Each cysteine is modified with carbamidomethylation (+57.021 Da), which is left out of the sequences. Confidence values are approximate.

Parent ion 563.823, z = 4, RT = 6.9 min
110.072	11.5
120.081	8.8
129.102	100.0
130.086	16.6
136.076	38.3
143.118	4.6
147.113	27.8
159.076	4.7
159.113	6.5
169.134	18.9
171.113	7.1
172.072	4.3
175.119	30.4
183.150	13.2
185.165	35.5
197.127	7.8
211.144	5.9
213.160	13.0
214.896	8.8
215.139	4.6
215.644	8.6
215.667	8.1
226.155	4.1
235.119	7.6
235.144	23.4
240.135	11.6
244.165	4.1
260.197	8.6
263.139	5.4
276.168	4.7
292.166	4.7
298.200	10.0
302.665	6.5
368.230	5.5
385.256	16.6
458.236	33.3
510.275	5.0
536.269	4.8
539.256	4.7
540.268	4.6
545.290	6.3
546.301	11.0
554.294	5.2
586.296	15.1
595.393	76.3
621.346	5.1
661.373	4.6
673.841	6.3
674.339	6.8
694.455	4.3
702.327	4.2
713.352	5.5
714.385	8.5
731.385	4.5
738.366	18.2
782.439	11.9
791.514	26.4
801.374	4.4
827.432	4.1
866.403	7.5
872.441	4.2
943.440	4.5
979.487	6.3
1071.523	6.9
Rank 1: VYKGSEHPHVAQKPVPLPIR
Assignment confidence: 90%
Formula: C104H166N30O26
Intensity explained: 32%
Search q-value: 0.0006
Measured neutral mass: 2251.263 Da
Residues whose order the peaks leave open: V1-Y2, G4-K13, P16-L17, P18-I19
Explained peaks:
110.072	11.5 "imm H"
120.081	8.8 "unassigned"
129.102	100.0 "unassigned"
130.086	16.6 "unassigned"
136.076	38.3 "imm Y"
143.118	4.6 "unassigned"
147.113	27.8 "unassigned"
159.076	4.7 "unassigned"
159.113	6.5 "unassigned"
169.134	18.9 "unassigned"
171.113	7.1 "unassigned"
172.072	4.3 "unassigned"
175.119	30.4 "y1"
183.150	13.2 "unassigned"
185.165	35.5 "unassigned"
197.127	7.8 "unassigned"
211.144	5.9 "unassigned"
213.160	13.0 "unassigned"
214.896	8.8 "unassigned"
215.139	4.6 "unassigned"
215.644	8.6 "unassigned"
215.667	8.1 "unassigned"
226.155	4.1 "unassigned"
235.119	7.6 "unassigned"
235.144	23.4 "a2"
240.135	11.6 "unassigned"
244.165	4.1 "unassigned"
260.197	8.6 "unassigned"
263.139	5.4 "b2"
276.168	4.7 "unassigned"
292.166	4.7 "unassigned"
298.200	10.0 "y5++"
302.665	6.5 "unassigned"
368.230	5.5 "y3-NH3"
385.256	16.6 "y3"
458.236	33.3 "unassigned"
510.275	5.0 "unassigned"
536.269	4.8 "unassigned"
539.256	4.7 "unassigned"
540.268	4.6 "unassigned"
545.290	6.3 "unassigned"
546.301	11.0 "unassigned"
554.294	5.2 "unassigned"
586.296	15.1 "unassigned"
595.393	76.3 "y5"
621.346	5.1 "y17+++"
661.373	4.6 "int. PHVAQK"
673.841	6.3 "unassigned"
674.339	6.8 "unassigned"
694.455	4.3 "y6"
702.327	4.2 "unassigned"
713.352	5.5 "unassigned"
714.385	8.5 "unassigned"
731.385	4.5 "b13++"
738.366	18.2 "unassigned"
782.439	11.9 "unassigned"
791.514	26.4 "y7"
801.374	4.4 "unassigned"
827.432	4.1 "unassigned"
866.403	7.5 "unassigned"
872.441	4.2 "unassigned"
943.440	4.5 "unassigned"
979.487	6.3 "unassigned"
1071.523	6.9 "unassigned"

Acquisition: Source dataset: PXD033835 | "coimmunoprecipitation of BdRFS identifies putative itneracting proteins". The sample was prepared from Brachypodium distachyon. Co-IP eluates run briefly on 12.5% SDS-PAGE, excised as single band, reduced, alkylated, in-gel trypsin digested; nanoLC on C18 PepMap 25 cm, 30 min gradient; Q Exactive HF-X top-15 DDA with HCD. The peptides result from digestion with trypsin. Peptide fragmentation: HCD.